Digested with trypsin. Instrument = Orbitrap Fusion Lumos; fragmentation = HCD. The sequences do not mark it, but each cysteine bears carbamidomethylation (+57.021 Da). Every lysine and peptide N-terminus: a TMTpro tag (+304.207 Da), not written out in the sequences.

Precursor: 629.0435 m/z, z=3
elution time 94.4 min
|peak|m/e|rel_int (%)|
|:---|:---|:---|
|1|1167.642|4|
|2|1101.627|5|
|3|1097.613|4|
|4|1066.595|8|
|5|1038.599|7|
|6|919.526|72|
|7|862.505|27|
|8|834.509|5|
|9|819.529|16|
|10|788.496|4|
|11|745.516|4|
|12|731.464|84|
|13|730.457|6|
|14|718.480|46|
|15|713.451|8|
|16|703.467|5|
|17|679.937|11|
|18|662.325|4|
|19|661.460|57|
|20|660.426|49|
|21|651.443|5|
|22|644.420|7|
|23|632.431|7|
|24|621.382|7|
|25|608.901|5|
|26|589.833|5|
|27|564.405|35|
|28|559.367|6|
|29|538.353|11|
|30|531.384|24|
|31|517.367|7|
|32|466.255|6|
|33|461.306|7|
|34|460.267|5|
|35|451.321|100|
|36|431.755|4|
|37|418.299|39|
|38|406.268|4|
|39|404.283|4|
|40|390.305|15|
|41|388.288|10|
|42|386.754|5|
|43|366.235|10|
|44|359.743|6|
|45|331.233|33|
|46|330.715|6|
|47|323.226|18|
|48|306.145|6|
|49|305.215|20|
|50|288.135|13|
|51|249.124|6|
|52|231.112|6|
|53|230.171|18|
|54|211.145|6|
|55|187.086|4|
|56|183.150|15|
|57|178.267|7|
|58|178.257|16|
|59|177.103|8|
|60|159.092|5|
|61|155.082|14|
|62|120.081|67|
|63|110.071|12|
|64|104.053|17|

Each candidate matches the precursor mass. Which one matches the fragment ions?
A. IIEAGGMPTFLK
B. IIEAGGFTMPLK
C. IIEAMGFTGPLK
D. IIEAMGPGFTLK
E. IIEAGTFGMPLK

C. Matching the b and y ions to the spectrum gives 8 for A, 10 for B, 15 for C, 8 for D and 10 for E.

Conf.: near certain
Assigned peaks: 451.321: y1 +K, 564.405: y2 +L, 661.460: y3 +P, 331.233: y3 2+, 718.480: y4 +G, 359.743: y4 2+, 819.529: y5 +T, 418.299: b1 +I, 531.384: b2 +I, 660.426: b3 +E, 731.464: b4 +A, 862.505: b5 +M, 919.526: b6 +G, 1066.595: b7 +F, 1167.642: b8 +T, 713.451: b4-H2O, 390.305: a1, 632.431: a3, 703.467: a4, 834.509: a5, 1038.599: a7, 155.082: int. GP, 183.150: int. PL-CO, 211.145: int. PL, 231.112: int. FT-H2O, 249.124: int. FT, 288.135: int. GFT-H2O, 306.145: int. GFT, 104.053: M immonium, 120.081: F immonium, 305.215: intact tag